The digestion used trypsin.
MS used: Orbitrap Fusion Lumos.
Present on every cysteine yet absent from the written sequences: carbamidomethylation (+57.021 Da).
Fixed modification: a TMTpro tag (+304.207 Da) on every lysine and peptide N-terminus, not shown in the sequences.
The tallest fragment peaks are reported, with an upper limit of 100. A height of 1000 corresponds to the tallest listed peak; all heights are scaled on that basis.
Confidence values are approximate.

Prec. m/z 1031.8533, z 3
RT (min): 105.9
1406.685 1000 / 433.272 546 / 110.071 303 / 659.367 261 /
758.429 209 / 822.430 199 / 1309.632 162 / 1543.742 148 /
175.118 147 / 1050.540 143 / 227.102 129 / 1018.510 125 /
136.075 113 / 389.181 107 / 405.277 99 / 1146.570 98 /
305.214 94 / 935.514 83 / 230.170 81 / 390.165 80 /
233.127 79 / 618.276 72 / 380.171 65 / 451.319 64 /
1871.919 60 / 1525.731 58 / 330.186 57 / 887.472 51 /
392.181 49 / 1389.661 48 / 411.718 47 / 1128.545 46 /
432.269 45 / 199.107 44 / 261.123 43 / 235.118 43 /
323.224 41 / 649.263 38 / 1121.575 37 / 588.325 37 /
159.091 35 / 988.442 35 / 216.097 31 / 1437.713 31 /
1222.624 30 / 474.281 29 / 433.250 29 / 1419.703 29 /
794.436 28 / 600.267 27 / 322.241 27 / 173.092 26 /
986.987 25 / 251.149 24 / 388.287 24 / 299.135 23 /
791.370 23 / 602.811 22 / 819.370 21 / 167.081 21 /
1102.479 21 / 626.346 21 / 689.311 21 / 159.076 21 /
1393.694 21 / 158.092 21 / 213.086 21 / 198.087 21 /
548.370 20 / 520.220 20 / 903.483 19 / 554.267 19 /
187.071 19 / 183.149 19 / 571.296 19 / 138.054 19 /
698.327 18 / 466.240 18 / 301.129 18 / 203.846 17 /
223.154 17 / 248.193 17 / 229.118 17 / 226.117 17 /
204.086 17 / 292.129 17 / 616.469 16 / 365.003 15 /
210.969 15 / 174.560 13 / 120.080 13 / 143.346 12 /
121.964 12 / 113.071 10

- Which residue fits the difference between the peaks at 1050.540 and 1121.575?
  The gap amounts to 71.035; the matching residue is alanine (A) at residue mass 71.037.

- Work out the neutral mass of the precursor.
  Evaluating 3 × (m/z − 1.00728) gives 3092.538 Da.

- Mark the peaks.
  175.118 [y1 +R], 474.281 [y3 +WL], 588.325 [y4 +N], 758.429 [y6 +GL], 887.472 [y7 +E], 1018.510 [y8 +M], 1146.570 [y9 +Q], 1309.632 [y10 +Y], 1406.685 [y11 +P], 1543.742 [y12 +H], 1871.919 [y16], 986.987 [y17^2+ +T], 433.272 [b1 +Q], 659.367 [b3 +PE], 822.430 [b4 +Y], 935.514 [b5 +L], 1050.540 [b6 +D], 1121.575 [b7 +A], 1222.624 [b8 +T], 1437.713 [b11 +GGT], 158.092 [y1-NH3], 571.296 [y4-NH3], 1389.661 [y11-NH3], 1525.731 [y12-H2O], 1419.703 [b11-H2O], 405.277 [a1], 794.436 [a4], 159.076 [int. TG], 173.092 [int. AT], 187.071 [int. DA], 198.087 [int. TGG-H2O], 199.107 [int. PE-CO], 216.097 [int. TGG], 223.154 [int. LH-CO], 227.102 [int. PE], 229.118 [int. LD], 233.127 [int. PY-CO], 235.118 [int. HP], 251.149 [int. LH], 261.123 [int. PY], 292.129 [int. YQ], 301.129 [int. NW], 389.181 [int. PYQ], 390.165 [int. PEY], 392.181 [int. YLD], 520.220 [int. PYQM], 618.276 [int. PEYLD], 649.263 [int. PYQME], 689.311 [int. PEYLDA], 110.071 [H immonium], 136.075 [Y immonium], 159.091 [W immonium], 305.214 [tag ion]

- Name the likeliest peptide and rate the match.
    QPEYLDATGGTLHPYQMEGLNWLR, very high